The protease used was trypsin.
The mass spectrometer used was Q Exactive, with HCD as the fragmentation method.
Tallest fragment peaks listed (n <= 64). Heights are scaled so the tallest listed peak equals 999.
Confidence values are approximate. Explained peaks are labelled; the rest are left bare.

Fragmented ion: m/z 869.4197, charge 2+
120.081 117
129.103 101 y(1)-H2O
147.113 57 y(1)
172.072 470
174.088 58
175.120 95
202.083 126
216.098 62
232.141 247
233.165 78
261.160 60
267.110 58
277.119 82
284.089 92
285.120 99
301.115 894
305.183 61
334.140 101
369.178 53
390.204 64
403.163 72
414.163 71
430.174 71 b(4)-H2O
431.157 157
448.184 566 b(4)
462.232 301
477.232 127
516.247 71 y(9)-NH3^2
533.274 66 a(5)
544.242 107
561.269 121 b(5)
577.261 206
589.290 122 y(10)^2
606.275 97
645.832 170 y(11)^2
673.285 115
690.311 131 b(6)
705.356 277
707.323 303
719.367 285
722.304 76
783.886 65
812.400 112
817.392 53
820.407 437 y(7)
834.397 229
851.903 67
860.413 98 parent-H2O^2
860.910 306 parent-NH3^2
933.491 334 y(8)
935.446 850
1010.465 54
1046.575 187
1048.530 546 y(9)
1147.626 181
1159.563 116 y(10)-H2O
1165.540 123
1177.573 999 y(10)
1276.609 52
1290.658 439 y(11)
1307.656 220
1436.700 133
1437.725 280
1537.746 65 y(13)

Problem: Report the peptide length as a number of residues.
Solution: A total of 15 residues.

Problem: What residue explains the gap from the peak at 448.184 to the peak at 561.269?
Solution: gap=113.085; residue=leucine or isoleucine (L/I); residue mass=113.084

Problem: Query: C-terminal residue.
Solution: K (lysine).

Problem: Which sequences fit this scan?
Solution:
#1 LSC[+57.0215]SLEDLRSESVDK (prob. 0.99)